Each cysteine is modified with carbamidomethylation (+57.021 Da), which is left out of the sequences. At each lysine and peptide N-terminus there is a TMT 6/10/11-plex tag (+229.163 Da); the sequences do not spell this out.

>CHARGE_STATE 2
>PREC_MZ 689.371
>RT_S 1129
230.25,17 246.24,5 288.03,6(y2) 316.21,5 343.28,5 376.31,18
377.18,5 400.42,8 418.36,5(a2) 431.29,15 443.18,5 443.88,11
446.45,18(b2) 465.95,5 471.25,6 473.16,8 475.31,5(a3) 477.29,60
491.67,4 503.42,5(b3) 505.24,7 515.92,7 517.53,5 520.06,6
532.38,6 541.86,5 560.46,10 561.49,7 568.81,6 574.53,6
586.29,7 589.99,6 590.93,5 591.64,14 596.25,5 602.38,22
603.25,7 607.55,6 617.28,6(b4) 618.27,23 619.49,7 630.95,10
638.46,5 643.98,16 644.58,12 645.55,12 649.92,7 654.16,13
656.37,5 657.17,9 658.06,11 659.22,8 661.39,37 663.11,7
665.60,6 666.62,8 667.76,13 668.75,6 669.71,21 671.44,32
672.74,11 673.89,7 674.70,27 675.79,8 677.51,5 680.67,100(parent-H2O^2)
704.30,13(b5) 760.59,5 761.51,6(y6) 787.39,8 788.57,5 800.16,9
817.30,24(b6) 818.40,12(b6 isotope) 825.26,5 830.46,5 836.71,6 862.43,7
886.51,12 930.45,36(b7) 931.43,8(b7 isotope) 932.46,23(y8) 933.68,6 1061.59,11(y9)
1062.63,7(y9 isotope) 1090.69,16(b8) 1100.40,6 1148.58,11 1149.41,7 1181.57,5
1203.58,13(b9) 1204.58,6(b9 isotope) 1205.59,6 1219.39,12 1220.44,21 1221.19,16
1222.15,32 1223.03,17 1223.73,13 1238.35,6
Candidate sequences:
1. SEGNSLICLR (99%)
PTMs: only the fixed ones
Matched intensity: 27%
Protein's organism: Homo sapiens
Observed mass: 1376.727 Da

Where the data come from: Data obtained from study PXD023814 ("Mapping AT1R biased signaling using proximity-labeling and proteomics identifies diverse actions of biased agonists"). This sample is of Homo sapiens origin. The sample: material: cells (streptavidin-enriched proximity-labeled proteins); genotype: doxycycline-inducible AT1R-APEX overexpression; extract: biotin-streptavidin enrichment; method: TMT multiplexed labeling, Orbitrap. Protein digestion was performed with trypsin. The fragmentation method was CID. Fragments were measured at unit resolution, so match them within 0.5 m/z.